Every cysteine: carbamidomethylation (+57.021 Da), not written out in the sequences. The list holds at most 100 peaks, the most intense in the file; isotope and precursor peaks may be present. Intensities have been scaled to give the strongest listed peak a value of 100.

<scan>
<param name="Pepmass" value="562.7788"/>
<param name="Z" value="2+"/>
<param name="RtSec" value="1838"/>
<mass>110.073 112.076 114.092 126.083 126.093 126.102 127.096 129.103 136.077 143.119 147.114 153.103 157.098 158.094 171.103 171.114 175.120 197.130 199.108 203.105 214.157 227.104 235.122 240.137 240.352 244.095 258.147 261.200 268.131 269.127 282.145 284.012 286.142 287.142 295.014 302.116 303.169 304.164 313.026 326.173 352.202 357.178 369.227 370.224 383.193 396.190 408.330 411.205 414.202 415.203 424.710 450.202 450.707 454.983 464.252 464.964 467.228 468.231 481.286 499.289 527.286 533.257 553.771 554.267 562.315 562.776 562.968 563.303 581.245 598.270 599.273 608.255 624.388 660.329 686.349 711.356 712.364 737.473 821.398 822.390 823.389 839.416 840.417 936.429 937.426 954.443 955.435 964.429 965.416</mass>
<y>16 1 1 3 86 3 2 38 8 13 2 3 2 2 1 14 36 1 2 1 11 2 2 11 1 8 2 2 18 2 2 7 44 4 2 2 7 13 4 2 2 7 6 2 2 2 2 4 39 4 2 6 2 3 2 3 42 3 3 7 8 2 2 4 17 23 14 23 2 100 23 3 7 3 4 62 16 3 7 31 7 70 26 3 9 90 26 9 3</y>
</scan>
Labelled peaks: 175.120 -> y1 +R; 304.164 -> y2 +E; 467.228 -> y3 +Y; 598.270 -> y4 +M; 711.356 -> y5 +I; 839.416 -> y6 +Q; 954.443 -> y7 +D; 171.114 -> b1 +[Acetyl]-K; 286.142 -> b2 +D; 414.202 -> b3 +Q; 527.286 -> b4 +I; 821.398 -> b6 +MY; 158.094 -> y1-NH3; 450.202 -> y3-NH3; 581.245 -> y4-NH3; 822.390 -> y6-NH3; 411.205 -> y6-H2O++; 936.429 -> y7-H2O; 268.131 -> b2-H2O; 396.190 -> b3-H2O; 143.119 -> a1; 258.147 -> a2; 499.289 -> a4; 553.771 -> prec-H2O++; 554.267 -> prec-NH3++; 562.776 -> prec++; 244.095 -> internal DQ; 357.178 -> internal DQI; 136.077 -> immonium Y; 415.203 -> b3 13C; 468.231 -> y3 13C; 599.273 -> y4 13C; 712.364 -> y5 13C; 823.389 -> y6-NH3 13C; 840.417 -> y6 13C
Likeliest peptide: [Acetyl]-KDQIMYER (0.99)
PTMs: acetylation on the N-terminus; Theoretical neutral mass: 1123.5332 Da; Error: +8.8 ppm; Cleavages seen: 7 of 7; From protein: Nuclear valosin-containing protein-like (NVL, O15381); Position in protein: 842-849; Taxon: Homo sapiens; Precursor neutral mass: 1123.543 Da; Order taken from the database: none

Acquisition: The sample was sourced from Homo sapiens. The digestion used trypsin. Peptide fragmentation: HCD.